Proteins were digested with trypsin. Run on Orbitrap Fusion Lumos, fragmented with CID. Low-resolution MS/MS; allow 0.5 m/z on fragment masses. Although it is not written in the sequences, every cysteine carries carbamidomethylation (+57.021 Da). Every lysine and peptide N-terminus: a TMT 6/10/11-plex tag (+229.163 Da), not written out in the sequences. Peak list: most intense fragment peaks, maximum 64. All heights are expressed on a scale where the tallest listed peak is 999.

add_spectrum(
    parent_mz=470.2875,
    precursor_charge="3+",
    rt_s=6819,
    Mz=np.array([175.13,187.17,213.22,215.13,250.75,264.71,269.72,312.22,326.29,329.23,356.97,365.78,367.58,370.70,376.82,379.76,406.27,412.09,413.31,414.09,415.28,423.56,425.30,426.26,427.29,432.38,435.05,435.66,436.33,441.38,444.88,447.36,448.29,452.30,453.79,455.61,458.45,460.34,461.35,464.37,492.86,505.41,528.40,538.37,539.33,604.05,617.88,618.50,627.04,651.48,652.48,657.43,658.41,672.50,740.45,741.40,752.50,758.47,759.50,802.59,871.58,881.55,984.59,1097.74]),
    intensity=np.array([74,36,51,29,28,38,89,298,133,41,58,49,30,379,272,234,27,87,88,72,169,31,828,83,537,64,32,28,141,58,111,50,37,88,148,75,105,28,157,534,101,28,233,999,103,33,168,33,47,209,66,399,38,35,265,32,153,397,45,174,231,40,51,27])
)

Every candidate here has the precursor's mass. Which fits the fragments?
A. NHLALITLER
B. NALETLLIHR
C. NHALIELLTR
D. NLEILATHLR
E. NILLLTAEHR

B: NALETLLIHR. Matched b and y ions: 3 for A, 20 for B, 4 for C, 6 for D and 5 for E.

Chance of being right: 0.99
Ion assignments: 175.13 y1; 213.22 y3++; 269.72 y4++; 312.22 y2; 326.29 y5++; 370.70 b5-H2O++; 376.82 y6++; 379.76 b5++; 415.28 b2; 425.30 y3; 426.26 y3 13C; 427.29 b6-H2O++; 432.38 y7-H2O++; 436.33 b6++; 441.38 y7++; 464.37 precursor-H2O+++; 492.86 b7++; 528.40 b3; 538.37 y4; 539.33 y4 13C; 617.88 b9++; 651.48 y5; 652.48 y5 13C; 657.43 b4; 658.41 b4 13C; 740.45 b5-H2O; 752.50 y6; 758.47 b5; 759.50 b5 13C; 871.58 b6; 881.55 y7; 984.59 b7; 1097.74 b8